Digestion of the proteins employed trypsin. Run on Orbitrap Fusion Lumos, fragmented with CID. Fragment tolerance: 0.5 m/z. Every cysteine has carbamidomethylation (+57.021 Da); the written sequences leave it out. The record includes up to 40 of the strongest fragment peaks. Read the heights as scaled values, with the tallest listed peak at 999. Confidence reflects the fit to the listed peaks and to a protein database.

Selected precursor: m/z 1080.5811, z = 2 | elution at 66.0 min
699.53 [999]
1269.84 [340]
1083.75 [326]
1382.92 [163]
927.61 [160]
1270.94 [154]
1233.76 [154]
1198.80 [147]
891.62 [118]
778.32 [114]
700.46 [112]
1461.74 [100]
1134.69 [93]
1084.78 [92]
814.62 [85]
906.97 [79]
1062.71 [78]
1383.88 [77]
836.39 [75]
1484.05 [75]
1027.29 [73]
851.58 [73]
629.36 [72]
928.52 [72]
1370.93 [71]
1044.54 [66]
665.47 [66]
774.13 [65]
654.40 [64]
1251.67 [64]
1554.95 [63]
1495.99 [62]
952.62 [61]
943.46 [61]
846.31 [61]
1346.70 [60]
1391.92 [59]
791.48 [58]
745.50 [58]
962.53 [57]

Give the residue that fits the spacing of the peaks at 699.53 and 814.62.
A difference of 115.09 is observed; it matches aspartate (D), residue mass 115.03.

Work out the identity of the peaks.
699.53 y6 | 814.62 y7 +D | 927.61 y8 +I | 1083.75 y10 +GV | 1198.80 y11 +D | 1269.84 y12 +A | 1382.92 y13 +I | 1495.99 y14 +L | 665.47 b6 | 778.32 b7 +L | 891.62 b8 +I | 962.53 b9 +A | 1134.69 b11 +DG | 1233.76 b12 +V | 1346.70 b13 +I | 1461.74 b14 +D | 700.46 y6 isotope | 928.52 y8 isotope | 1084.78 y10 isotope | 1270.94 y12 isotope | 1383.88 y13 isotope

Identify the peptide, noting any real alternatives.
TGEYVDLIADGVIDPVKVTR - 0.99